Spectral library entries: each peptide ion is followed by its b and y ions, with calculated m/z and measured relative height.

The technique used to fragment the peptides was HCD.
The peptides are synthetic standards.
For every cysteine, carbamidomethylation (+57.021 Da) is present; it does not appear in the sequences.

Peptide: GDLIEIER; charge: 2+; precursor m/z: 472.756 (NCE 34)
173.056 7 b2
175.119 20 y1
286.140 22 b3
304.162 6 y2
330.190 1 y5²⁺
399.224 1 b4
417.246 26 y3
546.288 100 y4
641.350 1 b6
659.372 59 y5
772.456 10 y6

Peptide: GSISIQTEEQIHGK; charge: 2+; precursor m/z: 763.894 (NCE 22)
147.113 3 y1
204.134 36 y2
258.145 5 b3
341.193 40 y3
345.177 21 b4
454.277 12 y4
458.261 15 b5
535.267 7 y9²⁺
582.336 13 y5
586.320 8 b6
591.809 17 y10²⁺
635.325 69 y11²⁺
687.367 4 b7
690.841 3 b13²⁺
691.867 25 y12²⁺
711.378 21 y6
735.383 3 y13²⁺
816.410 4 b8
840.421 26 y7
941.469 67 y8
945.452 5 b9
1069.527 100 y9
1073.511 7 b10
1182.611 24 y10
1186.595 14 b11
1269.643 25 y11
1323.654 30 b12

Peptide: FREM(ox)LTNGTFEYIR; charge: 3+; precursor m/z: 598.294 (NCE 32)
175.119 37 y1
288.203 14 y2
290.631 14 b4²⁺
304.177 5 b2
347.173 4 b5²⁺
364.192 12 y5²⁺
397.697 22 b6²⁺
414.716 2 y6²⁺
433.219 10 b3
443.227 2 y7²⁺
451.266 67 y3
454.718 2 b7²⁺
483.229 12 b8²⁺
533.753 2 b9²⁺
580.309 78 y4
693.339 30 b5
727.377 100 y5
794.387 14 b6
828.425 17 y6
885.446 29 y7
908.429 8 b7
965.451 13 b8
999.489 28 y8
1066.499 7 b9
1100.537 2 y9

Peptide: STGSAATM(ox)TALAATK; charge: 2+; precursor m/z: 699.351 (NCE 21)
147.113 28 y1
189.087 23 b2
246.108 13 b3
248.160 38 y2
319.198 38 y3
333.140 27 b4
390.235 42 y4
404.178 30 b5
475.215 39 b6
497.766 9 y10²⁺
503.319 20 y5
574.356 15 y6
576.262 11 b7
576.800 12 y12²⁺
605.311 85 y13²⁺
655.835 12 y14²⁺
675.404 25 y7
822.439 29 y8
923.487 100 y9
994.524 71 y10
1008.467 11 b11
1065.561 40 y11
1152.593 11 y12
1209.614 22 y13

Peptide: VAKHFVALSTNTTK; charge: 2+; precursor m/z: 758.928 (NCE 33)
147.113 45 y1
171.113 9 b2
248.160 29 y2
299.208 11 b3
349.208 26 y3
436.267 15 b4
463.251 19 y4
564.299 22 y5
583.335 39 b5
609.828 79 y11²⁺
651.331 45 y6
673.875 25 y12²⁺
682.404 28 b6
753.441 11 b7
764.415 38 y7
835.452 76 y8
866.525 16 b8
934.520 92 y9
1081.589 100 y10
1218.648 49 y11

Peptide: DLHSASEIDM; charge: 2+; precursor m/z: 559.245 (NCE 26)
150.058 100 y1
229.118 10 b2
265.085 66 y2
366.177 7 b3
370.664 4 b7²⁺
427.206 4 b8²⁺
453.209 3 b4
484.720 6 b9²⁺
524.246 9 b5
611.278 7 b6
740.321 54 b7
853.405 44 b8
968.432 51 b9

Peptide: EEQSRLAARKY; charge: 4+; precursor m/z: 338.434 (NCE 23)
182.081 1 y1
269.161 1 y4²⁺
293.184 4 y7³⁺
304.679 3 y5²⁺
322.194 100 y8³⁺
361.221 4 y6²⁺
364.881 29 y9³⁺
390.551 3 b10³⁺
407.895 3 y10³⁺
466.277 1 y3
482.788 4 y8²⁺
537.314 5 y4
608.352 2 y5

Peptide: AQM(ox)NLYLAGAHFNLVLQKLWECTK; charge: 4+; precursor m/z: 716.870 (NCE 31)
147.113 11 y1
200.103 100 b2
248.160 7 y2
347.138 17 b3
408.191 17 y3
418.702 6 y6²⁺
461.181 5 b4
482.750 12 y7²⁺
537.234 13 y4
546.779 4 y8²⁺
574.265 18 b5
603.321 10 y9²⁺
605.991 13 y14³⁺
648.677 19 y16³⁺
652.855 5 y10²⁺
672.356 40 y17³⁺
710.051 42 y18³⁺
723.313 49 y5
737.329 7 b6
764.405 68 y19³⁺
766.419 6 y12²⁺
780.885 12 b14²⁺
802.100 19 y20³⁺
830.419 8 b15²⁺
836.397 46 y6
840.114 17 y21³⁺
889.126 53 y22³⁺
908.482 21 y14²⁺
944.001 13 y15²⁺
964.492 22 y7
972.512 46 y16²⁺
1008.030 53 y17²⁺
1064.572 38 y18²⁺
1092.551 11 y8
1146.104 42 y19²⁺
1202.646 10 y20²⁺
1205.635 11 y9
1259.667 4 y21²⁺

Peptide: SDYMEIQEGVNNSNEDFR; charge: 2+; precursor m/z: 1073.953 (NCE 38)
175.119 15 y1
203.066 8 b2
322.187 100 y2
366.130 61 b3
437.214 10 y3
497.170 10 b4
566.257 4 y4
626.213 15 b5
680.300 6 y5
739.297 2 b6
767.332 11 y6
881.375 10 y7
995.418 27 y8
996.398 7 b8
1094.486 7 y9
1151.508 39 y10
1152.488 13 b10
1280.550 21 y11
1408.609 15 y12
1521.693 7 y13
1650.735 1 y14

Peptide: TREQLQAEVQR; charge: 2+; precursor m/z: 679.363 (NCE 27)
175.119 77 y1
258.156 19 b2
303.178 9 y2
387.199 23 b3
402.246 87 y3
478.743 24 b8²⁺
515.257 6 b4
528.278 6 b9²⁺
531.289 8 y4
602.326 33 y5
628.341 23 b5
628.839 7 y10²⁺
730.384 42 y6
756.400 24 b6
827.437 19 b7
843.468 31 y7
956.480 100 b8
971.527 28 y8
1055.548 40 b9
1100.569 62 y9
1183.607 64 b10

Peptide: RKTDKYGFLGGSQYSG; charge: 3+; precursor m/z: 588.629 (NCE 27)
163.071 33 y2
285.203 1 b2
315.190 1 b5²⁺
326.135 6 y3
396.722 2 b6²⁺
425.233 1 b7²⁺
498.767 3 b8²⁺
501.278 5 b4
555.309 7 b9²⁺
583.819 3 b10²⁺
612.330 4 b11²⁺
629.373 1 b5
655.846 13 b12²⁺
719.875 100 b13²⁺
801.407 53 b14²⁺
844.923 1 b15²⁺
849.458 1 b7
972.442 2 y10
996.526 1 b8
1109.610 1 b9

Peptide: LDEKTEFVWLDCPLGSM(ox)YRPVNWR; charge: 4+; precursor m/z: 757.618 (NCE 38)
175.119 100 y1
229.118 46 b2
358.161 16 b3
361.198 19 y2
414.235 10 y6²⁺
475.241 10 y3
481.745 7 b8²⁺
486.256 20 b4
495.767 21 y7²⁺
497.922 7 y12³⁺
569.285 21 y8²⁺
574.785 9 b9²⁺
587.304 25 b5
612.801 7 y9²⁺
641.311 43 y10²⁺
671.362 82 y5
697.854 25 y11²⁺
716.346 35 b6
746.380 73 y12²⁺
826.395 36 y13²⁺
863.415 37 b7
883.909 27 y14²⁺
902.435 11 b15²⁺
940.451 8 y15²⁺
962.483 56 b8
1148.562 17 b9

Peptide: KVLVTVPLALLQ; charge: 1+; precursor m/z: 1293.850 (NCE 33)
147.076 11 y1
228.171 6 b2
260.160 7 y2
341.255 10 b3
373.245 4 y3
440.323 25 b4
444.282 4 y4
541.371 29 b5
640.439 100 b6
654.419 77 y6
737.492 5 b7
753.487 10 y7
850.576 12 b8
921.613 24 b9
1034.697 30 b10
1147.781 19 b11

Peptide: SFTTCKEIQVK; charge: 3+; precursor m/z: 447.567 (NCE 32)
147.113 96 y1
235.108 39 b2
244.166 21 y4²⁺
246.181 43 y2
372.734 6 y6²⁺
374.240 25 y3
452.750 70 y7²⁺
487.324 34 y4
503.273 59 y8²⁺
553.797 100 y9²⁺
616.366 56 y5
627.332 18 y10²⁺
744.461 51 y6
904.492 52 y7
1005.540 8 y8